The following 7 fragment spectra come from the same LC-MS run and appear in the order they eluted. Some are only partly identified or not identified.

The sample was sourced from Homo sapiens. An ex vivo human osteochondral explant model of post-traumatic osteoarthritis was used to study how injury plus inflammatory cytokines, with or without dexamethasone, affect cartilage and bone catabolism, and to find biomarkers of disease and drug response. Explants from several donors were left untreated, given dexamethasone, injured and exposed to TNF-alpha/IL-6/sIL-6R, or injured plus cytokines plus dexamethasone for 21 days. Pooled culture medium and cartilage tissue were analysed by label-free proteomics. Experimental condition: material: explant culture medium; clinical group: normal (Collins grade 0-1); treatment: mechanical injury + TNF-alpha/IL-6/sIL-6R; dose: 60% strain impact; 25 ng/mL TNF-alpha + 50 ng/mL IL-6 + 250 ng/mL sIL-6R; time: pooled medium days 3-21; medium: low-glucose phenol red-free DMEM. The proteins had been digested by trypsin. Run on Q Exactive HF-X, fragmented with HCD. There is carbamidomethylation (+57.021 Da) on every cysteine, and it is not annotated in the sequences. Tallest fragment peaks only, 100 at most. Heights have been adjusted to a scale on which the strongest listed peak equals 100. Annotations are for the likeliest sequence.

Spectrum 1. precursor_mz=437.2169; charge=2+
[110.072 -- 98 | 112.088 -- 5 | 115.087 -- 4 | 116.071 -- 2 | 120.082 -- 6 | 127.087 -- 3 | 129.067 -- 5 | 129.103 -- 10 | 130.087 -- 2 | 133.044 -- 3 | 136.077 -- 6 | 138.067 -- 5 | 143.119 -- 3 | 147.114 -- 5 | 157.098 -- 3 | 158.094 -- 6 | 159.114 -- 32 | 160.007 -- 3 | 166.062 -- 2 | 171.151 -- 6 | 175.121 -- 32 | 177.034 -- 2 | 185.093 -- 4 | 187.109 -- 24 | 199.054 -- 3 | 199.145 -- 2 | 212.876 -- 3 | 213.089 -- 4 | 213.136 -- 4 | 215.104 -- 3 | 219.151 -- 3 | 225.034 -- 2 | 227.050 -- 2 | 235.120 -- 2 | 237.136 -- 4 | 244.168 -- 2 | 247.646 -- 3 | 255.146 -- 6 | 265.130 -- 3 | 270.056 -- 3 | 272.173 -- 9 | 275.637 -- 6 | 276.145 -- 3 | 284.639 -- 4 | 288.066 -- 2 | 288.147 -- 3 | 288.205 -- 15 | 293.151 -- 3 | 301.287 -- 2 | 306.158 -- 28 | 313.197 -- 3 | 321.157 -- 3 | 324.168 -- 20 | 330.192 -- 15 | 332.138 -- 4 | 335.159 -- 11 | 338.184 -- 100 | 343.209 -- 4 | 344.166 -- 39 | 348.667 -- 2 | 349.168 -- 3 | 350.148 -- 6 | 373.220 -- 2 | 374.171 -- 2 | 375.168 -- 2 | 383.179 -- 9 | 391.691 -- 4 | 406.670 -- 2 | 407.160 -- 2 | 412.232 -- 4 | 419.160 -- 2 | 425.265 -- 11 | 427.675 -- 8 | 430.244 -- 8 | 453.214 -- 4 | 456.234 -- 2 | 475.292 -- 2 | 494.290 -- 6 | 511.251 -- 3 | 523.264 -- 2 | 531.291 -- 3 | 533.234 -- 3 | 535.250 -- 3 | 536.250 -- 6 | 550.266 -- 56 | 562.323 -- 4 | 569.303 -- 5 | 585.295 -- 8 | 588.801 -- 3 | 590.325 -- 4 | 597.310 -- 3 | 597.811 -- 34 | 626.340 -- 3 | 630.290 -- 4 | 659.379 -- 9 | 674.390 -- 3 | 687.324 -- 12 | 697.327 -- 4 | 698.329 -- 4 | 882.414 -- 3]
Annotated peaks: 175.121 (y1 +R); 338.184 (y2 +Y); 453.214 (y3 +D); 550.266 (y4 +P); 275.637 (y4++); 687.324 (y5 +H); 344.166 (y5++); 187.109 (b2 +SV); 324.168 (b3 +H); 536.250 (b5 +PD); 158.094 (y1-NH3); 321.157 (y2-NH3); 533.234 (y4-NH3); 335.159 (y5-H2O++); 306.158 (b3-H2O); 159.114 (a2); 185.093 (int(PD-CO)); 213.089 (int(PD)); 235.120 (int(HP)); 237.136 (int(VH)); 350.148 (int(HPD)); 110.072 (immonium H); 112.088 (immonium R-NH3); 136.077 (immonium Y)
Top hit: SVHPDYR, 95%

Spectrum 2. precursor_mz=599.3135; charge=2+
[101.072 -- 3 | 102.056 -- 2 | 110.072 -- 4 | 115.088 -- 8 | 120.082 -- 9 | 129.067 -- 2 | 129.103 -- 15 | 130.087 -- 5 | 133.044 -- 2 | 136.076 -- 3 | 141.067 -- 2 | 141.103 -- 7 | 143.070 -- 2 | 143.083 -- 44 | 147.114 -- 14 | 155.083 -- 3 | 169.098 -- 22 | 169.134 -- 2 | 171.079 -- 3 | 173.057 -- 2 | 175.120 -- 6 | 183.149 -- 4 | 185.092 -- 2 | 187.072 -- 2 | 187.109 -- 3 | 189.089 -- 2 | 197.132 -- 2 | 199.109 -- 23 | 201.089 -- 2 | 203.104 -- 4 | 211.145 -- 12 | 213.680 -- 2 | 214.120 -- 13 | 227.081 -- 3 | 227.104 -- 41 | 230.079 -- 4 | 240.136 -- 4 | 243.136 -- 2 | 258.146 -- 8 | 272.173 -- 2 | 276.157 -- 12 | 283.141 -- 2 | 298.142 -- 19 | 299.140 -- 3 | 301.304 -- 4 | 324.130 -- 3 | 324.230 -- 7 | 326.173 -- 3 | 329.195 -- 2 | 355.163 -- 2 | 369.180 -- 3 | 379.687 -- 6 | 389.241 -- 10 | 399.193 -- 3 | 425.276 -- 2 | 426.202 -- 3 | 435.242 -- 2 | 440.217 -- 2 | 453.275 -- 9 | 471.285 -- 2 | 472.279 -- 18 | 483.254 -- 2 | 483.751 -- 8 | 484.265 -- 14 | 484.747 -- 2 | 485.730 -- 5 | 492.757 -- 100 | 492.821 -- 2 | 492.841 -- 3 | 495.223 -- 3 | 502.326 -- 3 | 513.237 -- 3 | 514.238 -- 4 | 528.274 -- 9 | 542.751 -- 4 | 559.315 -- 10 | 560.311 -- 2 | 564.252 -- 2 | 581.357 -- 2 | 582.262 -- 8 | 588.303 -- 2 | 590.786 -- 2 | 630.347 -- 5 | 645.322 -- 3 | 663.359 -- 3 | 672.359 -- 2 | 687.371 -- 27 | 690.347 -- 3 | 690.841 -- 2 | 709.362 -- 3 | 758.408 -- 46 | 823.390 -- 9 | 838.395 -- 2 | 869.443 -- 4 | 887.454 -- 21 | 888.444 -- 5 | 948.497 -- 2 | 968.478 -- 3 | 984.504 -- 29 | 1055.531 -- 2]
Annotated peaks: 147.114 (y1 +K); 276.157 (y2 +E); 472.279 (y4 +PV); 559.315 (y5 +S); 630.347 (y6 +A); 687.371 (y7 +G); 758.408 (y8 +A); 887.454 (y9 +E); 984.504 (y10 +P); 492.757 (y10++); 528.274 (y11++ +A); 143.083 (b2 +AA); 214.120 (b3 +A); 440.217 (b5 +PE); 823.390 (b10); 129.103 (y1-H2O); 130.087 (y1-NH3); 258.146 (y2-H2O); 869.443 (y9-H2O); 483.751 (y10-H2O++); 115.088 (a2); 101.072 (int(AG-CO)); 129.067 (int(AG)); 141.103 (int(AP-CO)); 169.098 (int(AP)); 169.134 (int(PV-CO)); 185.092 (int(SP)); 197.132 (int(PV)); 199.109 (int(PE-CO)); 201.089 (int(EA)); 227.104 (int(PE)); 240.136 (int(AAP)); 298.142 (int(APE)); 326.173 (int(PVE)); 355.163 (int(PEAG)); 369.180 (int(AAPE)); 426.202 (int(PEAGA)); 513.237 (int(PEAGAS)); 102.056 (immonium E)
Top hit: AAAPEAGASPVEK, 99%

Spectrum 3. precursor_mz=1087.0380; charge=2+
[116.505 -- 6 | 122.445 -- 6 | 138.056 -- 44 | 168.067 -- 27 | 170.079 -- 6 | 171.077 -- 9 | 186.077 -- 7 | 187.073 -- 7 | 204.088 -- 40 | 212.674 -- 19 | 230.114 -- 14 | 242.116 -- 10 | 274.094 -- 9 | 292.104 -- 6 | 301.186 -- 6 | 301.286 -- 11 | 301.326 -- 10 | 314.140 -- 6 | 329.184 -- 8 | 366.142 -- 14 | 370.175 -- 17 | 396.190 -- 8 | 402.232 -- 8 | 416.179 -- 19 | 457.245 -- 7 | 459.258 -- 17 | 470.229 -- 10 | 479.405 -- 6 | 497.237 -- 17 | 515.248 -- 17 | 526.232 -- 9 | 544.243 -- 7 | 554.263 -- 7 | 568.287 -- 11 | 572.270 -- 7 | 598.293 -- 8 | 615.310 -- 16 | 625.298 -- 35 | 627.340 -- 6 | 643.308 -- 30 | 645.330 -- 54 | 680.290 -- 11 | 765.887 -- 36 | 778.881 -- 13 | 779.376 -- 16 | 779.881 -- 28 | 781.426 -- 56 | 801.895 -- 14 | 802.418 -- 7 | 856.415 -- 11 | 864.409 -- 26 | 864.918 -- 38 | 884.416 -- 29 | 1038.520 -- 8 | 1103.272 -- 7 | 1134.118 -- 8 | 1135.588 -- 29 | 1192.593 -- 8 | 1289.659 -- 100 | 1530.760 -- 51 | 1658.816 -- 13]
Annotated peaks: 402.232 (y4); 459.258 (y5 +G); 627.340 (y7 +PA); 781.426 (y9 +PG); 1038.520 (y12 +P(+15.99)GS); 1135.588 (y13 +P); 568.287 (y13++); 1192.593 (y14 +G); 1289.659 (y15 +P); 645.330 (y15++); 1530.760 (y18 +P(+15.99)GA); 765.887 (y18++); 1658.816 (y20 +GA); 187.073 (b2 +GE); 416.179 (b5 +TGA); 515.248 (b6 +V); 572.270 (b7 +G); 643.308 (b8 +A); 884.416 (b11 +P(+15.99)GA); 497.237 (b6-H2O); 554.263 (b7-H2O); 625.298 (b8-H2O); 615.310 (a8); 856.415 (a11); 171.077 (int(P(+15.99)G)); 230.114 (int(TGA)); 242.116 (int(GAP(+15.99))); 329.184 (int(TGAV)); 396.190 (int(P(+15.99)GAPG))
Top hit: GETGAVGAP(+15.99)GAPGPP(+15.99)GSPGPAGPTGK, 70%; else other, 30%

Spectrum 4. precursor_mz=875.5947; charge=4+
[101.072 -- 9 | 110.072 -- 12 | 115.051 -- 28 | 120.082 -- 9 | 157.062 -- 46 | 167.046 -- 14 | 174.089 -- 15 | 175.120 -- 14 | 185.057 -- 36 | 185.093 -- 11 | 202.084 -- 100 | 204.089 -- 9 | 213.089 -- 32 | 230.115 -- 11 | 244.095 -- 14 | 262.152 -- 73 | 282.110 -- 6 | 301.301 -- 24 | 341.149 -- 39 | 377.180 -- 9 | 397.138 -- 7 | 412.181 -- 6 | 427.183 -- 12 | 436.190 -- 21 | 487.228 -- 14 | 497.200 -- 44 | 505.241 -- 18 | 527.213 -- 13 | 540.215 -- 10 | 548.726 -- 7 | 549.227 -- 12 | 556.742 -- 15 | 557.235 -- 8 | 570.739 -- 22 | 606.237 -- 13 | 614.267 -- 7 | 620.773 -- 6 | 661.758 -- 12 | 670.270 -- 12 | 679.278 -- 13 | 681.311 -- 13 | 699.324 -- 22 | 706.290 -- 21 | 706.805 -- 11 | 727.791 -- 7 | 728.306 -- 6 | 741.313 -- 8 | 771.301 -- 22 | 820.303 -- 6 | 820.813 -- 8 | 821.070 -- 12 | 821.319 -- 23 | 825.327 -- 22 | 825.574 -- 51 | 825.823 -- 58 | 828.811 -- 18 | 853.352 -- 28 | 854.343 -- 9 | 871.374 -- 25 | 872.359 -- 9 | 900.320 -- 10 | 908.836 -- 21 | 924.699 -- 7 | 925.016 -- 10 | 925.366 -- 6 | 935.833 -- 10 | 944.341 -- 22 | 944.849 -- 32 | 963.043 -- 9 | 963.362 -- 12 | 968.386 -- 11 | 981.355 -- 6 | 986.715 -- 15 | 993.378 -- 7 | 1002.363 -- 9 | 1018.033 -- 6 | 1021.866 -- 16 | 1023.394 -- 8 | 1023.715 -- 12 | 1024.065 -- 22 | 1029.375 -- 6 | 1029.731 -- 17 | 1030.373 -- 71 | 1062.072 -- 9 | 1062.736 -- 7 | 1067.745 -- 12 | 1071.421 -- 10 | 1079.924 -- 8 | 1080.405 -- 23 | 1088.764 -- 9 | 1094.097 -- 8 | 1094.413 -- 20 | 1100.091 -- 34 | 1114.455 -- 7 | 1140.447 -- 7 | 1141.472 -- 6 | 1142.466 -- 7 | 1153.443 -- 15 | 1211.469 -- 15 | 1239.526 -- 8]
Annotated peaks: no assignments
Top hit: unidentified

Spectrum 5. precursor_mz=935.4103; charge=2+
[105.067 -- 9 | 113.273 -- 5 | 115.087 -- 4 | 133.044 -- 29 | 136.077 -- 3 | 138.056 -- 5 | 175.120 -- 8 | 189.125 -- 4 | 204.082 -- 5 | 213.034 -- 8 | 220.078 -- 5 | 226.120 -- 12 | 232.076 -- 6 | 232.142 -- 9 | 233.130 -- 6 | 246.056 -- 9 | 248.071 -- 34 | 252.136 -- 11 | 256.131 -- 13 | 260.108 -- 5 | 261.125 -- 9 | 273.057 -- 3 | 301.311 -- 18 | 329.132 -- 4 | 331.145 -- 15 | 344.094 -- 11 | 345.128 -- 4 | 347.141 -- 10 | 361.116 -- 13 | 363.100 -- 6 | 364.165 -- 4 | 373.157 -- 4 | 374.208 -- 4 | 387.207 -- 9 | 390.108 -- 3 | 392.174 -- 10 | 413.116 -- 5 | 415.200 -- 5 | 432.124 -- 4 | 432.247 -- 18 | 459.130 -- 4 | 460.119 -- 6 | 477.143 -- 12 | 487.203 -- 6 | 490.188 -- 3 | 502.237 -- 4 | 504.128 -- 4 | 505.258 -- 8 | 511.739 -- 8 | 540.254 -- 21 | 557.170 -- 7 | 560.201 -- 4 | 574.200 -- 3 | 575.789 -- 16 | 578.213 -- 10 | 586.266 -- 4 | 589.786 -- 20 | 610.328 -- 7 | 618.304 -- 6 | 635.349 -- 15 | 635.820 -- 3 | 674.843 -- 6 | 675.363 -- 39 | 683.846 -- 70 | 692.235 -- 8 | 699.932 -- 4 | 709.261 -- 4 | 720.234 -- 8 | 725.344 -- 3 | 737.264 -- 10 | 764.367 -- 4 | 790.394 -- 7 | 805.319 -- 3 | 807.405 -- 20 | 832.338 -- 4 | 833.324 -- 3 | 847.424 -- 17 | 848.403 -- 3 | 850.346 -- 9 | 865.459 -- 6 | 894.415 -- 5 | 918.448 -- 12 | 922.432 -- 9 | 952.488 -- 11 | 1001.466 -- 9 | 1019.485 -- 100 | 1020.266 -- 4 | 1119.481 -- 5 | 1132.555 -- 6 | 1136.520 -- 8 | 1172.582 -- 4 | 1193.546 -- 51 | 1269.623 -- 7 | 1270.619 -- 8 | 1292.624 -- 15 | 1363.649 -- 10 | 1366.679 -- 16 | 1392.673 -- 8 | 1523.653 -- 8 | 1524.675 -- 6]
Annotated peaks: 175.120 (y1 +R); 635.349 (y5); 807.405 (y7 +GD); 922.432 (y8 +N(+0.98)); 1019.485 (y9 +P); 248.071 (b2 +SC); 363.100 (b3 +D); 477.143 (b4 +N); 574.200 (b5 +P); 737.264 (b6 +Y); 850.346 (b7 +I); 1001.466 (y9-H2O); 459.130 (b4-H2O); 460.119 (b4-NH3); 557.170 (b5-NH3); 720.234 (b6-NH3); 832.338 (b7-H2O); 833.324 (b7-NH3); 220.078 (a2); 709.261 (a6); 374.208 (int(PYI)); 390.108 (int(CDN)); 133.044 (immonium C(cam)); 136.077 (immonium Y)
Top hit: SCDNPYIPN(+0.98)GDYSPLR isolated at M+1, 90%

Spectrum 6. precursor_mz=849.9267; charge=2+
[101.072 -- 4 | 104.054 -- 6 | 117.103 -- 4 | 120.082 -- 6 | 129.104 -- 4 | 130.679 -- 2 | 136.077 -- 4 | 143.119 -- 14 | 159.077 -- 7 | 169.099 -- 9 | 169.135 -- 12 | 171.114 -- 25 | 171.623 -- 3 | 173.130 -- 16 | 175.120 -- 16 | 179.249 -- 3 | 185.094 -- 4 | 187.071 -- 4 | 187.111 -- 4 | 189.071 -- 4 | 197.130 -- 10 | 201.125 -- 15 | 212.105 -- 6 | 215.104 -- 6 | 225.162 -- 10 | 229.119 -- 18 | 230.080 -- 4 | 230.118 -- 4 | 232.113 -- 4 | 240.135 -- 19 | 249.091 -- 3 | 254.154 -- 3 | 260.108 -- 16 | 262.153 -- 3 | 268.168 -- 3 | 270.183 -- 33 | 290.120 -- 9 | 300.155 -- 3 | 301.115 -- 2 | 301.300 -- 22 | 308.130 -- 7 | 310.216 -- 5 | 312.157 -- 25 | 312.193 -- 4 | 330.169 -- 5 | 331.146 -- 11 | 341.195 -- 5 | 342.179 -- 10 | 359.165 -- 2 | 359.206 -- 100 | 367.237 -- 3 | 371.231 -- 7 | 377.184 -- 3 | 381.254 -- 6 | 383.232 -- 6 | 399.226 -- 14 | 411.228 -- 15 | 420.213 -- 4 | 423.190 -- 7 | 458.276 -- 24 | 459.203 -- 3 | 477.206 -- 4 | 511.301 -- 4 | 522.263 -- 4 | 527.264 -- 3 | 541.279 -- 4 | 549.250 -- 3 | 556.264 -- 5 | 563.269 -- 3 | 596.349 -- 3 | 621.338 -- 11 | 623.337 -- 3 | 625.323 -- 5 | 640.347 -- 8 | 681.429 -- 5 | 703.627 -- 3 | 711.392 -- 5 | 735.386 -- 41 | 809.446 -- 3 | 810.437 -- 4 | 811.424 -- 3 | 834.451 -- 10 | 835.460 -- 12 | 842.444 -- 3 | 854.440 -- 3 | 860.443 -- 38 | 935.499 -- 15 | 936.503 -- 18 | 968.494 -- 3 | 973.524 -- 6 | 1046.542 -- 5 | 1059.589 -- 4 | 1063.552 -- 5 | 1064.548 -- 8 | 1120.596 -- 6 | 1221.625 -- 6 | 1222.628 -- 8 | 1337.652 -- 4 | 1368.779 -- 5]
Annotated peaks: 420.213 (y4); 549.250 (y5 +E); 860.443 (y8 +PTI); 973.524 (y9 +I); 1120.596 (y10 +F); 201.125 (b2 +SL); 330.169 (b3 +E); 477.206 (b4 +M(+15.99)); 129.104 (y1-H2O); 187.111 (y2-NH3); 312.157 (b3-H2O); 173.130 (a2); 104.054 (immonium M); 120.082 (immonium F)
Top hit: SLEM(+15.99)TFIPTIEDTGK isolated at M+1, 99%

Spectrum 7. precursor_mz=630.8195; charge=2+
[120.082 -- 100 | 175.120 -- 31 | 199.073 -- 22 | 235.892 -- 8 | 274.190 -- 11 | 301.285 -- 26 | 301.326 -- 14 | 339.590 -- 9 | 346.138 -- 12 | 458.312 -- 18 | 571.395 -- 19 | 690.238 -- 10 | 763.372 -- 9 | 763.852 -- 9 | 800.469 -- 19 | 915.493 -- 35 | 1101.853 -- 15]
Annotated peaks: 175.120 (y1 +R); 274.190 (y2 +V); 458.312 (y4 +AL); 571.395 (y5 +I); 800.469 (y7 +ND); 915.493 (y8 +D); 199.073 (b2 +TN(-17.03)); 346.138 (b3 +F); 690.238 (b6 +DND); 120.082 (immonium F)
Top hit: TN(-17.03)FDNDIALVR, 75%; else other, 25%